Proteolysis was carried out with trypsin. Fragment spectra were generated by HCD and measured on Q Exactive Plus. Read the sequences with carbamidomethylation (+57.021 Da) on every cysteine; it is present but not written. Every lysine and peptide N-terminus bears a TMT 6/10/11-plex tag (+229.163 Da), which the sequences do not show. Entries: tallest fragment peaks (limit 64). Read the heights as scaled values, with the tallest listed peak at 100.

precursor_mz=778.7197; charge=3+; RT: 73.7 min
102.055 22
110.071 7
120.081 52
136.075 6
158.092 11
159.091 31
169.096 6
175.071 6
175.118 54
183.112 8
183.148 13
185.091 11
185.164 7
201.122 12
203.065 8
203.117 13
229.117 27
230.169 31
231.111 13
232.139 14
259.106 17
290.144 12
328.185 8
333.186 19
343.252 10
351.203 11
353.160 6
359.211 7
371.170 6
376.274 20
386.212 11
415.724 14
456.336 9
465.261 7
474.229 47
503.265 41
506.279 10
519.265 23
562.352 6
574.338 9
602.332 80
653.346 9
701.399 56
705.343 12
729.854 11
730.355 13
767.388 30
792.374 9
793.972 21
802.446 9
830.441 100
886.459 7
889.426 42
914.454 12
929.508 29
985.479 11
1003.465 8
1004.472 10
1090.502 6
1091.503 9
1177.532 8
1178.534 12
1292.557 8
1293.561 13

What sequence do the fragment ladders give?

The precursor sits at m/z 778.7197 with charge 3+, so the neutral mass is 2333.137 Da.

y ladder, read from the C-terminal end, beginning with water plus a proton (19.018):
y1 175.118: +156.100 = R
y2 232.139: +57.021 = G
y3 333.186: +101.047 = T
y4 519.265: +186.079 = W
y5 705.343: +186.078 = W
y6 792.374: +87.031 = S
y7 889.426: +97.052 = P
y8 1003.465: +114.039 = N
y9 1090.502: +87.037 = S
y10 1177.532: +87.030 = S
y11 1292.557: +115.025 = D
Remaining mass between the last y ion and MH+: 1041.59 = residues not identified by this step

b ions read from the N-terminal end; the starting point is a proton (1.007):
b 503.265: +502.258 = a mass that would fit C(+57.02) + L/I, or S + W, after taking off the terminal +229.16
b 602.332: +99.067 = V
b 701.399: +99.067 = V
b 830.441: +129.042 = E
b 929.508: +99.067 = V

Joining the ladders at b 929.508 and y 1292.557: 113.09 = L/I

Partial sequence: <gap 502.258>VVEVLDSSNPSWWTGR. L is written for L/I.

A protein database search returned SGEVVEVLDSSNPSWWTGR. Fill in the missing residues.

Gap 502.258 -> [TMT6plex]-SGE (502.259)
Total: 2333.149 Da calculated, 2333.137 Da from the precursor.

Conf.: high
Ions assigned: immonium E (102.055), y1-NH3 (158.092), immonium W (159.091), int SS (175.071), y1 (175.118), int PS (185.091), int EV-CO (201.122), int DS (203.065), int EV (229.117), tag ion (230.169), y2 (232.139), int EVV (328.185), y3 (333.186), int PSW-H2O (353.160), int PSW (371.170), b3 (503.265), y4 (519.265), a4 (574.338), b4 (602.332), b5 (701.399), y5 (705.343), y6 (792.374), a6 (802.446), b6 (830.441), y7 (889.426), b7 (929.508), y8 (1003.465), y9 (1090.502), y10 (1177.532), y11 (1292.557)